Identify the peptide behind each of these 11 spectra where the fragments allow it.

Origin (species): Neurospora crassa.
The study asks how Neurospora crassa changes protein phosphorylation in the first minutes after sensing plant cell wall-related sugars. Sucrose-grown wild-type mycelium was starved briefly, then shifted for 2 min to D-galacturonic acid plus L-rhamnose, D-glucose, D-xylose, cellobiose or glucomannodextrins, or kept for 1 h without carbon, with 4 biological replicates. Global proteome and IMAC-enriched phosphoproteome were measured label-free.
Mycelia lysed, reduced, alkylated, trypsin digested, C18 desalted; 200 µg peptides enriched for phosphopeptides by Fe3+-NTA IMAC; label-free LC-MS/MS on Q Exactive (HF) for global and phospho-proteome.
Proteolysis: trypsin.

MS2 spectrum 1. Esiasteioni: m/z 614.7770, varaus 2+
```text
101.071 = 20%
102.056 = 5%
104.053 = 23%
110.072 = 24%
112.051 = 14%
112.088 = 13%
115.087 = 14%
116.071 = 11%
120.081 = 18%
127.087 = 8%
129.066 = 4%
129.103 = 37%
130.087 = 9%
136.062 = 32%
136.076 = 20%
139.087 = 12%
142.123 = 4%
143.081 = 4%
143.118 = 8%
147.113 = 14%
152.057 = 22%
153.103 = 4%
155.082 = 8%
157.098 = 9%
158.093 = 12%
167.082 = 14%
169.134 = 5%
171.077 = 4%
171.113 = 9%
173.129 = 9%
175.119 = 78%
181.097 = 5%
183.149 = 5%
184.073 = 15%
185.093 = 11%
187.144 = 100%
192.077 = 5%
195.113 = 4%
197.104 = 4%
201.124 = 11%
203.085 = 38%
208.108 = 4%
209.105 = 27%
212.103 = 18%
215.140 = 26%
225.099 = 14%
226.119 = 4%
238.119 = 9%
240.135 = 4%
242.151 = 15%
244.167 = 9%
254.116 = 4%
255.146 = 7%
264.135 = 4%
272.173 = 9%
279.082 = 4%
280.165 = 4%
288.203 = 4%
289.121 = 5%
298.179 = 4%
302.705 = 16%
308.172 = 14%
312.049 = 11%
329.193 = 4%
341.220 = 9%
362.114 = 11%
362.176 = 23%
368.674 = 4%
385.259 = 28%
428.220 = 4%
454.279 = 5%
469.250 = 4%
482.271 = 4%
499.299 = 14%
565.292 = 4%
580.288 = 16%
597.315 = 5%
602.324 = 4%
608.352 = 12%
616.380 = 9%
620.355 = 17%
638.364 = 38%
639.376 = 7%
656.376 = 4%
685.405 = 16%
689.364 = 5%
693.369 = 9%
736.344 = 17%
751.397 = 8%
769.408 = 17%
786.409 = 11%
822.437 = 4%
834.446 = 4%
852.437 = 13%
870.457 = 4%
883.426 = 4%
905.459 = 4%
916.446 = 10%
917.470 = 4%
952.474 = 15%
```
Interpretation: TIM(ox)MPSS(ph)PIR
Match confidence: 0.95
Ions assigned: 104.05 is Imm-M; 112.09 is Imm-R-NH3; 158.09 is y1-NH3; 175.12 is y1; 187.14 is a2; 215.14 is b2; 288.20 is y2; 298.18 is b3-CH4SO; 362.18 is b3; 368.67 is y6^2; 385.26 is y3; 454.28 is y4-H3PO4; 638.36 is y6-H3PO4; 736.34 is y6; 769.41 is y7-H3PO4; 916.45 is y8-H3PO4

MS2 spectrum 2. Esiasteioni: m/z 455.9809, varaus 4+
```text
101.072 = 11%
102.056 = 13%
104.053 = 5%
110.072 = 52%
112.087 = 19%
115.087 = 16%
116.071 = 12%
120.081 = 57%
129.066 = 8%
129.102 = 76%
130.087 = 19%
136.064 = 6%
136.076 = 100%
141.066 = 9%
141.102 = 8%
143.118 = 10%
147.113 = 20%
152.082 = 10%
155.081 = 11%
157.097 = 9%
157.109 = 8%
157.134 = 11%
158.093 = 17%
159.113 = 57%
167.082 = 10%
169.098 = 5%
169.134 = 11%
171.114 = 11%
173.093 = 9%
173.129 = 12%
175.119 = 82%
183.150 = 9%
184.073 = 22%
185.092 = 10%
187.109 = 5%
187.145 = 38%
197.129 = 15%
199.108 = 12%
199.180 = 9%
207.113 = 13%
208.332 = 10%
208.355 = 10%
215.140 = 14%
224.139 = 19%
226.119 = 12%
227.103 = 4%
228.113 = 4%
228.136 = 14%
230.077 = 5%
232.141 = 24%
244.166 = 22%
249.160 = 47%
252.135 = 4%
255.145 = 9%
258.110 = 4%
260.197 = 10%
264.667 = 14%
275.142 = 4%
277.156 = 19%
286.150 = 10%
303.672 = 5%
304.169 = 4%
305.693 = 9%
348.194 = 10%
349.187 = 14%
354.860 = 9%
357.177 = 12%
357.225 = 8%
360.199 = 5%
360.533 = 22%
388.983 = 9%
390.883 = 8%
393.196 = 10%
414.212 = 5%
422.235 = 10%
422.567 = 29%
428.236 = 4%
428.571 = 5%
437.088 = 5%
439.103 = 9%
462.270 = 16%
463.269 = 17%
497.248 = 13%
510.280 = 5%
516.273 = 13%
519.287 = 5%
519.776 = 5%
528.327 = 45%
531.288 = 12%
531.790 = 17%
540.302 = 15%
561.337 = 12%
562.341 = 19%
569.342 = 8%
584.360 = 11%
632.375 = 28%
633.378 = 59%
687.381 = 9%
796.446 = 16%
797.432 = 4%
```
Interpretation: REQT(ph)PSGAATTIPQKR
Match confidence: 0.65
Other contenders: REQTPSGAAT(ph)TIPQKR, 0.10; REQTPS(ph)GAATTIPQKR, 0.05; another sequence or form, 0.20
Same sequence; the site is what is uncertain.
Ions assigned (best match): 101.07 is Imm-Q; 102.06 is Imm-E; 112.09 is Imm-R-NH3; 157.11 is y1-H2O; 158.09 is y1-NH3; 175.12 is y1; 264.67 is y4^2; 286.15 is b2; 414.21 is b3; 497.25 is b4-H3PO4; 528.33 is y4

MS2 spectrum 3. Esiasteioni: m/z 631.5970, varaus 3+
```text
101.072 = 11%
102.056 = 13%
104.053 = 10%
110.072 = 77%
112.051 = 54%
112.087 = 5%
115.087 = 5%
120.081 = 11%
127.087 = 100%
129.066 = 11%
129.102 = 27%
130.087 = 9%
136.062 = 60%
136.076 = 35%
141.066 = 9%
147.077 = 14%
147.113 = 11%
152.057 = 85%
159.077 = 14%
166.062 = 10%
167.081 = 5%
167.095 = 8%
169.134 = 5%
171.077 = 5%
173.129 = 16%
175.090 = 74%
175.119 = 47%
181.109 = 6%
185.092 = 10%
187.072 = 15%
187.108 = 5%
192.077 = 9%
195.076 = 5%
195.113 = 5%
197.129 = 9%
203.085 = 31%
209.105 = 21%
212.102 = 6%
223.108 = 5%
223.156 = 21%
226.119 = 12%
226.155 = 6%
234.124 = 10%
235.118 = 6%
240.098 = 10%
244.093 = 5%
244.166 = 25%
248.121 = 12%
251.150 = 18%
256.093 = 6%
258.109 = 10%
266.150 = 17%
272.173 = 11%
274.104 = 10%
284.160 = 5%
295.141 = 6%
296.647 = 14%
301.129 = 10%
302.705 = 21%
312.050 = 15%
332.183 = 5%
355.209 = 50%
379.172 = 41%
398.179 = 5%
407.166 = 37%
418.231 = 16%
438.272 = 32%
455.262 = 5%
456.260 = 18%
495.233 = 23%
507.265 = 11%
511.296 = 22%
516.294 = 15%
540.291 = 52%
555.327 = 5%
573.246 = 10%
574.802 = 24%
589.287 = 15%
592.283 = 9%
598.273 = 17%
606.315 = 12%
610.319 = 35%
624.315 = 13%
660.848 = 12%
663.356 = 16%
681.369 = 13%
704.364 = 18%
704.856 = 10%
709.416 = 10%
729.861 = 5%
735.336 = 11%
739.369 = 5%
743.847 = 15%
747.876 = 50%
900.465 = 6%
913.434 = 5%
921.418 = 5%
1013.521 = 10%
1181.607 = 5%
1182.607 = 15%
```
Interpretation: AMSSTAS(ph)PFGS(ph)PRPSPR
Match confidence: 0.45
Other contenders: AMS(ph)STASPFGS(ph)PRPSPR, 0.20; AMSST(ph)ASPFGS(ph)PRPSPR, 0.15; AMSS(ph)TASPFGS(ph)PRPSPR, 0.10
Same sequence; the site is what is uncertain.
Ions assigned (best match): 104.05 is Imm-M; 112.09 is Imm-R-NH3; 120.08 is Imm-F; 175.09 is a2; 175.12 is y1; 203.09 is b2; 272.17 is y2; 355.21 is y6^2; 418.23 is y8-H3PO4^2; 456.26 is y4; 540.29 is y10-H3PO4^2; 589.29 is y10^2; 709.42 is y6

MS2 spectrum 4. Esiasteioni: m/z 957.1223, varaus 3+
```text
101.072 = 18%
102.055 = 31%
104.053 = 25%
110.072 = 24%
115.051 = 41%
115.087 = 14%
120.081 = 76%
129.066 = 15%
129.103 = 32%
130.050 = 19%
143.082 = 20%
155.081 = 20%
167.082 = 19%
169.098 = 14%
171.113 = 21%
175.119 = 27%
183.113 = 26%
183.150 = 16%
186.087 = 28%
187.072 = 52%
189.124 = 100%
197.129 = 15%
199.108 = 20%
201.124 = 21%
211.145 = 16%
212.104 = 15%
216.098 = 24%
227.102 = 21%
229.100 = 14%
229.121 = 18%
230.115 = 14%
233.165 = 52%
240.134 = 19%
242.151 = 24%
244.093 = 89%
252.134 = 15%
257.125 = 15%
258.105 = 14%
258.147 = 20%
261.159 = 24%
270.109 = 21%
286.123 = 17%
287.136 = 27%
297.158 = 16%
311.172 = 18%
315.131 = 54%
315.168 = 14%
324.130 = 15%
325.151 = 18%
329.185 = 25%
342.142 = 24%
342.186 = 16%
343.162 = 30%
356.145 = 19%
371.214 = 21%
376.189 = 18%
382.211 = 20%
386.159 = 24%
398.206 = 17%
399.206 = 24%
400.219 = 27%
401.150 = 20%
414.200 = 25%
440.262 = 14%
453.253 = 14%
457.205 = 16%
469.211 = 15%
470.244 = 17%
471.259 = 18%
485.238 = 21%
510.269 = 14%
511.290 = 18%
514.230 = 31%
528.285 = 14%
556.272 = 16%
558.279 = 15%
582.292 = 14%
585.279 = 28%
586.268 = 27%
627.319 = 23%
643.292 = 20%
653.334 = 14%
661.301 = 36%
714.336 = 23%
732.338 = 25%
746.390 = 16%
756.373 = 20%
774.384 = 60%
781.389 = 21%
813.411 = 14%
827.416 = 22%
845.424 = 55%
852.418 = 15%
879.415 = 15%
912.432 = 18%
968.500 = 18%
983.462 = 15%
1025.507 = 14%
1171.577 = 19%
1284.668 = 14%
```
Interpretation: FLDGPMIAPTAGIGSSQMLS(ph)GLAAAGGEVA
Match confidence: 0.55
Other contenders: FLDGPMIAPTAGIGSS(ph)QMLSGLAAAGGEVA, 0.15; FLDGPMIAPTAGIGS(ph)SQMLSGLAAAGGEVA, 0.15
Same sequence; the site is what is uncertain.
Ions assigned (best match): 101.07 is Imm-Q; 102.06 is Imm-E; 104.05 is Imm-M; 120.08 is Imm-F; 171.11 is y2-H2O; 186.09 is int(AGG); 189.12 is y2; 212.10 is int(TAG-H2O); 230.12 is int(TAG); 233.17 is a2; 240.13 is int(IGS-H2O); 242.15 is int(AGI); 244.09 is int(GGE); 257.13 is int(AAGG); 258.15 is int(IGS); 261.16 is b2; 270.11 is int(DGP); 286.12 is int(GPM); 315.13 is int(AGGE); 315.17 is int(GIGS); 342.19 is int(PMI); 343.16 is int(GGEV); 376.19 is b3; 399.21 is int(GPMI); 401.15 is int(DGPM); 414.20 is y5-H2O; 485.24 is y6-H2O; 556.27 is y7-H2O; 627.32 is y8-H2O; 643.29 is b6-H2O; 661.30 is b6; 746.39 is a7; 756.37 is b7-H2O; 774.38 is b7; 827.42 is b8-H2O; 845.42 is b8; 1025.51 is b10-H2O; 1171.58 is b12; 1284.67 is b13

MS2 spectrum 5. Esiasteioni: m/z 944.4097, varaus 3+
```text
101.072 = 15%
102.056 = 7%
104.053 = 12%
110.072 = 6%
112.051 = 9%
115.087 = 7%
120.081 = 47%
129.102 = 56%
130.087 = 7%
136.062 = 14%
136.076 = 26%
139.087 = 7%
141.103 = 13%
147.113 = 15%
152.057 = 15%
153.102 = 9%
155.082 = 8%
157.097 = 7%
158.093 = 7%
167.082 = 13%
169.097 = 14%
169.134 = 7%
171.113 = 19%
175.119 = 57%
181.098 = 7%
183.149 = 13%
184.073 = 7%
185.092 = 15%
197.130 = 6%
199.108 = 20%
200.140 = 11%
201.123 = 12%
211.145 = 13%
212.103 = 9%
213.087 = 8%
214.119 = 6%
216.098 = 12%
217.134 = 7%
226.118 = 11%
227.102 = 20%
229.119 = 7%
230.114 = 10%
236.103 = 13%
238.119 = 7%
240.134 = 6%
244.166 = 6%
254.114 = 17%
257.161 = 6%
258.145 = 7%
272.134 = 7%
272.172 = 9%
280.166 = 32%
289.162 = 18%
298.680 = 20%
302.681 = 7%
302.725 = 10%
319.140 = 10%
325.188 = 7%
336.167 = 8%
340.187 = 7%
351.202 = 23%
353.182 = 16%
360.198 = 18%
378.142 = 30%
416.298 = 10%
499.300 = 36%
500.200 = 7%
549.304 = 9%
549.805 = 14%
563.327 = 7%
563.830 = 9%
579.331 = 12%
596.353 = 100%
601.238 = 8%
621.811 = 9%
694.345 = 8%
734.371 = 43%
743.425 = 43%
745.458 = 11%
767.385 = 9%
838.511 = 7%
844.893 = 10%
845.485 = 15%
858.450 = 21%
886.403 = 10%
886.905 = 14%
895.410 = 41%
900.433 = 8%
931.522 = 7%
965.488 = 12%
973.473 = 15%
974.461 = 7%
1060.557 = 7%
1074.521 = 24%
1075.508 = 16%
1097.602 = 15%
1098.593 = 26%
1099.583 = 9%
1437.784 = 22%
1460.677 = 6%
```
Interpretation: FGNQGNSGQTSQTPSS(ph)VTDDFPPLNR
Match confidence: 0.45
Other contenders: FGNQGNSGQTSQT(ph)PSSVTDDFPPLNR, 0.20; FGNQGNSGQTSQTPS(ph)SVTDDFPPLNR, 0.15; another sequence or form, 0.20
Same sequence; the site is what is uncertain.
Ions assigned (best match): 101.07 is Imm-Q; 120.08 is Imm-F; 158.09 is y1-NH3; 175.12 is y1; 272.13 is y2-NH3; 289.16 is y2; 298.68 is y5^2; 319.14 is b3; 325.19 is int(PLN); 499.30 is y4; 579.33 is y5-NH3; 596.35 is y5; 601.24 is b6-NH3; 621.81 is y11-H3PO4^2; 743.43 is y6; 858.45 is y7; 973.47 is y8; 1074.52 is y9

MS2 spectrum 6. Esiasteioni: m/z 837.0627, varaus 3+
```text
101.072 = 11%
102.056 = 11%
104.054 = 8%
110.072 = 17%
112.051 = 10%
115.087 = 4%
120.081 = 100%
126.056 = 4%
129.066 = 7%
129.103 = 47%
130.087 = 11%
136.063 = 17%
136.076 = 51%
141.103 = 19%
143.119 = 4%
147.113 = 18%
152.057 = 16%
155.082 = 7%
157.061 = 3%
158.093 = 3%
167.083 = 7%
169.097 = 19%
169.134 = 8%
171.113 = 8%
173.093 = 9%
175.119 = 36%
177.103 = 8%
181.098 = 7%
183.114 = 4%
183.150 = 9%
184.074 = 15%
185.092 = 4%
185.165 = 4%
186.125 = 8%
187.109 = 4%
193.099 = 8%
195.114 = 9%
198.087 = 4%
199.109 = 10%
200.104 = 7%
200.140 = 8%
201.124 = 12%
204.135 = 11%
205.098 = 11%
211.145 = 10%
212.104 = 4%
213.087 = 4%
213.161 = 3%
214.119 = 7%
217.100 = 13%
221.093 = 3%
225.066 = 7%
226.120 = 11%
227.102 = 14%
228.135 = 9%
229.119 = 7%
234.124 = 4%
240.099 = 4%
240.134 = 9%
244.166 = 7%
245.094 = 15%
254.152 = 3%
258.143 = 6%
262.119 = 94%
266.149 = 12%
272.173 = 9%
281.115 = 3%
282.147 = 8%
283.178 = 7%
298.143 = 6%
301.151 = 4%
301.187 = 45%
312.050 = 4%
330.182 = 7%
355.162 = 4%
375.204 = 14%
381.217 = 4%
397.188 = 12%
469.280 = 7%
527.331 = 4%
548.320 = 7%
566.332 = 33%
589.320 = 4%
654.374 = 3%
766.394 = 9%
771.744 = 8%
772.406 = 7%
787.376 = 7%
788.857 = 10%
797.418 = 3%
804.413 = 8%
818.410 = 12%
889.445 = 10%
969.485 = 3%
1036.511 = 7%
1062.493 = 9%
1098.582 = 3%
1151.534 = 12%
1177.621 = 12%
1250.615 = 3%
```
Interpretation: FNIVDYSINPDRSSS(ph)PAPPAPGK
Match confidence: 0.65
Other contenders: FNIVDYSINPDRSS(ph)SPAPPAPGK, 0.15; FNIVDYSINPDRS(ph)SSPAPPAPGK, 0.05; another sequence or form, 0.15
Same sequence; the site is what is uncertain.
Ions assigned (best match): 120.08 is Imm-F; 129.10 is y1-H2O; 130.09 is y1-NH3; 136.08 is Imm-Y; 147.11 is y1; 186.13 is y2-H2O; 187.11 is y2-NH3; 204.14 is y2; 226.12 is int(APG); 234.12 is a2; 245.09 is b2-NH3; 262.12 is b2; 266.15 is int(PAP); 283.18 is y3-H2O; 301.19 is y3; 375.20 is b3; 469.28 is y5; 566.33 is y6; 804.41 is p-H3PO4^3; 969.49 is y19-H3PO4^2

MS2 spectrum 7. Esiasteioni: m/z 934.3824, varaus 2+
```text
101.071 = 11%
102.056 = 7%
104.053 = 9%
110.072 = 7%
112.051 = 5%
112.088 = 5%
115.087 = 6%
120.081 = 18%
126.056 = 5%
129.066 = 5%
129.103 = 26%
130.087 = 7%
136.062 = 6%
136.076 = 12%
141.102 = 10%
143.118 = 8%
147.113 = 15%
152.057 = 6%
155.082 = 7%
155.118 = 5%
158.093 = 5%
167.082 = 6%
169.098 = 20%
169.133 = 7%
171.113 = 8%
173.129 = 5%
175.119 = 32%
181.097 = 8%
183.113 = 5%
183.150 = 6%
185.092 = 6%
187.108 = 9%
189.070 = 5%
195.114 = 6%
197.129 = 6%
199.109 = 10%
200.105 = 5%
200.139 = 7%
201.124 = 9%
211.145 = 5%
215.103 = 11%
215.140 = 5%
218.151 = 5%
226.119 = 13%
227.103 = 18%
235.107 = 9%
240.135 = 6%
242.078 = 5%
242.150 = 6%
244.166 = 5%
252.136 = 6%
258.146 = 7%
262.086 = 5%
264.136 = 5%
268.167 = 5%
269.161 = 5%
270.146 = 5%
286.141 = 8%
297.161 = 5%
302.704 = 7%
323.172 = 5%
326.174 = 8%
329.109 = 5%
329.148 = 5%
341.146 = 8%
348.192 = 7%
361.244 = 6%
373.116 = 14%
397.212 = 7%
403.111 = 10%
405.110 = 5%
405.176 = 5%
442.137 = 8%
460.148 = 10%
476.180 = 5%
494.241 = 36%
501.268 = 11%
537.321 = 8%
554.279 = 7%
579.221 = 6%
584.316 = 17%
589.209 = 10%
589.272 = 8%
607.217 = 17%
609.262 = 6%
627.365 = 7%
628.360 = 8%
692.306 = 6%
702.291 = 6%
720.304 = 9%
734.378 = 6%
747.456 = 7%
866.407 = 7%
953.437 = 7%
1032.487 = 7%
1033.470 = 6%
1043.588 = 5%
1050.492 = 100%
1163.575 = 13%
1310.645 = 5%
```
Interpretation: MGSDS(ph)FLPSGSIDTSMR
Match confidence: 0.50
Other contenders: MGS(ph)DSFLPSGSIDTSMR, 0.45
Same sequence; the site is what is uncertain.
Ions assigned (best match): 104.05 is Imm-M; 112.09 is Imm-R-NH3; 120.08 is Imm-F; 158.09 is y1-NH3; 175.12 is y1; 189.07 is b2; 240.14 is int(GSI-H2O); 258.15 is int(GSI); 329.15 is int(PSGS); 373.12 is b4-H2O; 460.15 is b5-H3PO4; 494.24 is y4; 607.22 is b6-H3PO4; 609.26 is y5; 720.30 is b7-H3PO4; 866.41 is y8; 953.44 is y9; 1032.49 is y10-H2O; 1033.47 is y10-NH3; 1050.49 is y10; 1163.58 is y11; 1310.65 is y12

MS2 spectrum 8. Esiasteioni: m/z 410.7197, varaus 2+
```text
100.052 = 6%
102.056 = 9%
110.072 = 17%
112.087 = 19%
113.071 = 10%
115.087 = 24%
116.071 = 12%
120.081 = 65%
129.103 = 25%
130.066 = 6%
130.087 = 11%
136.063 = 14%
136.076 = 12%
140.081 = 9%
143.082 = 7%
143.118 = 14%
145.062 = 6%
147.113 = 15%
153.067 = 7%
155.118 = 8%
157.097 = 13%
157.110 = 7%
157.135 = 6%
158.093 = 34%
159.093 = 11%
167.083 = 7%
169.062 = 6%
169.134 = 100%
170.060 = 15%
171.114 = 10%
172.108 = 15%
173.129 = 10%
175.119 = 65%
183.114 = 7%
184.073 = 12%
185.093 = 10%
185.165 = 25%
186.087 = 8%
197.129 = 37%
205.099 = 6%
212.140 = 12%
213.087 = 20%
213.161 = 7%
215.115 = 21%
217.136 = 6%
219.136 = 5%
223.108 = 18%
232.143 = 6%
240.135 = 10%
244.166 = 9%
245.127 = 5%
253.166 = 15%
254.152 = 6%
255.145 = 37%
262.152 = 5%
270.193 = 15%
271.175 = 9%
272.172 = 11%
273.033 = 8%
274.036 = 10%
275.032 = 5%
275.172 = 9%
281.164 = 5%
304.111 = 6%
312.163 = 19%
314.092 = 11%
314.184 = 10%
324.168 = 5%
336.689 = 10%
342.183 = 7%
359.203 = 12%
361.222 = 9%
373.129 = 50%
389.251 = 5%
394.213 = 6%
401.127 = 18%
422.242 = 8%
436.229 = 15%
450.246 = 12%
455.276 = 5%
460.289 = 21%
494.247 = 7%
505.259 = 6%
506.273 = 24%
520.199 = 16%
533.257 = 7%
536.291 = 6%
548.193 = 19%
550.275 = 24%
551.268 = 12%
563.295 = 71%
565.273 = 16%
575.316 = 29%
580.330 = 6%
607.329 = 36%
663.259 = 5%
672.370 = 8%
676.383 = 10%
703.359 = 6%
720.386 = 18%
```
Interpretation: GSLGFSPR
Match confidence: 0.99
Ions assigned: 112.09 is Imm-R-NH3; 120.08 is Imm-F; 145.06 is b2; 157.11 is y1-H2O; 158.09 is y1-NH3; 175.12 is y1; 240.14 is b3-H2O; 245.13 is y4-NH3^2; 255.15 is y2-NH3; 272.17 is y2; 359.20 is y3; 506.27 is y4; 563.30 is y5; 676.38 is y6

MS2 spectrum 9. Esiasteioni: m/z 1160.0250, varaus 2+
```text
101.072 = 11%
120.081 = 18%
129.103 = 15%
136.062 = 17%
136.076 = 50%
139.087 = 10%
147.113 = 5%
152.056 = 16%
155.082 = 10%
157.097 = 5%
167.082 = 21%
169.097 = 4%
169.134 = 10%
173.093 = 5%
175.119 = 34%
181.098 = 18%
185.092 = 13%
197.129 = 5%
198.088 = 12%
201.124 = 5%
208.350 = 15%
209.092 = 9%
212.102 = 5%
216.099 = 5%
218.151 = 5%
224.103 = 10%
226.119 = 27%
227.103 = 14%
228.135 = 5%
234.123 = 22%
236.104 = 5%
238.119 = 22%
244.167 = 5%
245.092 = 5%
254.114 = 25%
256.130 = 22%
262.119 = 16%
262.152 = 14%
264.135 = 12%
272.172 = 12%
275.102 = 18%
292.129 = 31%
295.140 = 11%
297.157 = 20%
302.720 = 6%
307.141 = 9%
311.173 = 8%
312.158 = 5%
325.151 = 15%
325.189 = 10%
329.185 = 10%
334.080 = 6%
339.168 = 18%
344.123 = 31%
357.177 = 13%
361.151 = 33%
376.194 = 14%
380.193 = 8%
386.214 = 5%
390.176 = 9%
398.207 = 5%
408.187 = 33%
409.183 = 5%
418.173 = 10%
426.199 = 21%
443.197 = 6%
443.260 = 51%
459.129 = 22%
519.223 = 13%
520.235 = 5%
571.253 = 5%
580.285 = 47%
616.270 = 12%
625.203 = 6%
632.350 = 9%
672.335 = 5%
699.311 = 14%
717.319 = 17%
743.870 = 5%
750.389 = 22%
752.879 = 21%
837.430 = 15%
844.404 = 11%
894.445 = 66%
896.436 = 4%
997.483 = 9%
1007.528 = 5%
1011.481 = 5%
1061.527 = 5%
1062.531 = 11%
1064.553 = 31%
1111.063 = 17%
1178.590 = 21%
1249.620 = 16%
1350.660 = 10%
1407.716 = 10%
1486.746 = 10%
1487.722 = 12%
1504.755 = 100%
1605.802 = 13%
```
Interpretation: YQS(ph)PSATPGTANGIGSGIGFNSR
Match confidence: 0.98
Ions assigned: 101.07 is Imm-Q; 120.08 is Imm-F; 136.08 is Imm-Y; 155.08 is int(PG); 157.10 is int(PS-CO); 167.08 is int(PS-H2O); 173.09 is int(AT); 175.12 is y1; 185.09 is int(PS); 228.14 is int(GIG); 234.12 is int(FN-CO); 238.12 is int(PSA-H2O); 256.13 is int(PSA); 262.12 is int(FN); 262.15 is y2; 264.14 is a2; 275.10 is b2-NH3; 292.13 is b2; 357.18 is int(PSAT); 361.15 is b3-H3PO4; 376.19 is y3; 459.13 is b3; 580.29 is y5; 616.27 is b6-H3PO4; 625.20 is b5-H2O; 717.32 is b7-H3PO4; 743.87 is y16-H2O^2; 750.39 is y7; 752.88 is y16^2; 837.43 is y8; 894.45 is y9; 1007.53 is y10; 1064.55 is y11; 1178.59 is y12; 1249.62 is y13; 1407.72 is y15; 1486.75 is y16-H2O; 1487.72 is y16-NH3; 1504.76 is y16; 1605.80 is y17

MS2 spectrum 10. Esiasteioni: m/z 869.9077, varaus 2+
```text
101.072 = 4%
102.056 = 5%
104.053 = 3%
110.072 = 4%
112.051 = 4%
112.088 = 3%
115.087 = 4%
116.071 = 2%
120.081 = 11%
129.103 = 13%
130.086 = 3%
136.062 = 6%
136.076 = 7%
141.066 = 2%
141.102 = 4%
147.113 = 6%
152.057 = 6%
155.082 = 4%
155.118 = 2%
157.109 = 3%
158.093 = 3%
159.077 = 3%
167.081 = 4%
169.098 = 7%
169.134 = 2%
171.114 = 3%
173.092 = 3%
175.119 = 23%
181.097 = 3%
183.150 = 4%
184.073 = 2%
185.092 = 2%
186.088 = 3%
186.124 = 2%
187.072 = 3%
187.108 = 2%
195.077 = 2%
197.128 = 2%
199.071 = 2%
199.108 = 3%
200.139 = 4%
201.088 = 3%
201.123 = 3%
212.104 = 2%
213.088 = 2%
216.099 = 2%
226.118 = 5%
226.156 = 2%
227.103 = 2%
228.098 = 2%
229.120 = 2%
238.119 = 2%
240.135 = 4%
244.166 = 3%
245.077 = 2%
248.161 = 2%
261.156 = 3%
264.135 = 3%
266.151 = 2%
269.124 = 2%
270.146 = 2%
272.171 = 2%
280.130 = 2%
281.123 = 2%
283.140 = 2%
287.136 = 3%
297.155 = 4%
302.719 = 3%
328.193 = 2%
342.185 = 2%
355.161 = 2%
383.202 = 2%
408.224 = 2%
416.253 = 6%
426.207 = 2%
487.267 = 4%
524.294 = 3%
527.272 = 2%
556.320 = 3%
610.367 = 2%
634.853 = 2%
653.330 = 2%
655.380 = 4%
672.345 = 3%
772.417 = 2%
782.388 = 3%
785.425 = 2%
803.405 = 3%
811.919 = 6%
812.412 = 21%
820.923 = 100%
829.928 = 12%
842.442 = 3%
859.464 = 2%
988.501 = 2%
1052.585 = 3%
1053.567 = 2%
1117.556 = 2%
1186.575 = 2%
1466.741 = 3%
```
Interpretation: RANLS(ph)EESLAANVER
Match confidence: 0.99
Ions assigned: 102.06 is Imm-E; 112.09 is Imm-R-NH3; 157.11 is y1-H2O; 158.09 is y1-NH3; 175.12 is y1; 287.14 is y2-NH3; 342.19 is b3; 524.29 is b5-H3PO4; 527.27 is b10-H3PO4^2; 653.33 is b6-H3PO4; 772.42 is y7; 782.39 is b7-H3PO4; 820.92 is p-H3PO4^2; 842.44 is y8-NH3; 859.46 is y8; 988.50 is y9; 1117.56 is y10; 1186.58 is y11-H3PO4; 1466.74 is b14-H3PO4

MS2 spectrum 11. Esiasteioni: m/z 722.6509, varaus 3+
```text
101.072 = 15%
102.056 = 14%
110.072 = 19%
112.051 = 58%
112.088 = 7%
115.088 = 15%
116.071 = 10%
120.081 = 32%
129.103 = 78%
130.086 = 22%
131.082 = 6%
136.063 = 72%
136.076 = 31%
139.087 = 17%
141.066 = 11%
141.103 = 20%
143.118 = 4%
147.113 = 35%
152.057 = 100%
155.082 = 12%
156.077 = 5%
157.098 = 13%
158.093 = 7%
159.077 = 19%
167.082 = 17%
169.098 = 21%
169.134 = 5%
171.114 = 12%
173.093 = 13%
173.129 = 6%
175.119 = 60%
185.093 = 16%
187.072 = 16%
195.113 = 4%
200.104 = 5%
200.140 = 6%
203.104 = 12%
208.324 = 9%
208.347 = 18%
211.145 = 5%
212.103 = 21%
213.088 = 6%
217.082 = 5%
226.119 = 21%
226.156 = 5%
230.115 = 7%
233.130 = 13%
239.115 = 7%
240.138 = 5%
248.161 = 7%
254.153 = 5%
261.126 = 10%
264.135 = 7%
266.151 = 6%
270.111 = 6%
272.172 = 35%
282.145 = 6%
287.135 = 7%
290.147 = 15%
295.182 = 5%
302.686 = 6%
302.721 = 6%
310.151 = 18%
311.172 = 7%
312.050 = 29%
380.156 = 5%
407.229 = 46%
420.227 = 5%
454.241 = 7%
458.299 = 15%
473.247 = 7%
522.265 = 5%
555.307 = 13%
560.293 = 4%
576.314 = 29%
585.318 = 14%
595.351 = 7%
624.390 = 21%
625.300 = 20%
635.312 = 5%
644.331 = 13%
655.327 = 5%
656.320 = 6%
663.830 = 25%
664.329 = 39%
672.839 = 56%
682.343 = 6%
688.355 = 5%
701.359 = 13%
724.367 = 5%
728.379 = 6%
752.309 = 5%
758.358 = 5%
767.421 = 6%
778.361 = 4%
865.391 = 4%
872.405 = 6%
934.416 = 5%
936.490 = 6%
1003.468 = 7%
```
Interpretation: ADTQVVS(ph)PKKS(ph)LDDDPYK
Match confidence: 0.80
Other contenders: ADT(ph)QVVSPKKS(ph)LDDDPYK, 0.05
Same sequence; the site is what is uncertain.
Ions assigned (best match): 101.07 is Imm-Q; 129.10 is y1-H2O; 130.09 is y1-NH3; 136.08 is Imm-Y; 147.11 is y1; 159.08 is a2; 187.07 is b2; 270.11 is b3-H2O; 407.23 is y3; 644.33 is y11-H3PO4^2; 752.31 is y6; 865.39 is y7; 934.42 is y8-H3PO4